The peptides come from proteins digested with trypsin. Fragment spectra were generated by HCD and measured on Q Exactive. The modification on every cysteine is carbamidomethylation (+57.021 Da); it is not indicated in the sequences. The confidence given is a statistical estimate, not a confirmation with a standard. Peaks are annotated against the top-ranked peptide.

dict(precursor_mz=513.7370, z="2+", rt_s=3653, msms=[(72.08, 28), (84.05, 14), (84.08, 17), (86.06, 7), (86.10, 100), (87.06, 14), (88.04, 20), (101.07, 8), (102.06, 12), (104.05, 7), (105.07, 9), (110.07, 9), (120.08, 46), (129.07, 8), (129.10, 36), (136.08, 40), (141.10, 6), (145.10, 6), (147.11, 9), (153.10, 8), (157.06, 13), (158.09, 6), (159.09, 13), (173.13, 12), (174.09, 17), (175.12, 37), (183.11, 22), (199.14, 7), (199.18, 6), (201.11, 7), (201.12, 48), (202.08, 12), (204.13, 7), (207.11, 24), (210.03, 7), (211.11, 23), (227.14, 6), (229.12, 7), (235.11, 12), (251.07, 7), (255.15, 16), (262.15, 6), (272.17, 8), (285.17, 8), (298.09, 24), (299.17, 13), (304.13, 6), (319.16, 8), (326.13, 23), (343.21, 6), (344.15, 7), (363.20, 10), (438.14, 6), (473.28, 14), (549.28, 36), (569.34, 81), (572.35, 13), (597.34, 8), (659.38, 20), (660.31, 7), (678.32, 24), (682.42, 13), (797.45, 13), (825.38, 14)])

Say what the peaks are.
y1 at 175.12, y3 at 363.20, y4 at 549.28, y5 at 678.32, y6 at 825.38, b2 at 202.08, y1-17 at 158.09, y5-18 at 660.31, a1 at 87.06, a2 at 174.09, imm(E-18) at 84.05, imm(E) at 102.06, imm(F) at 120.08, imm(W) at 159.09

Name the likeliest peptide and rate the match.
NSFEWSTR
Probability correct: 99%

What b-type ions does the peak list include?
b2.

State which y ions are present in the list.
y1, y3, y4, y5 and y6.

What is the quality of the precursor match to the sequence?
The error is +2.7 ppm, given a calculated m/z of 513.7356.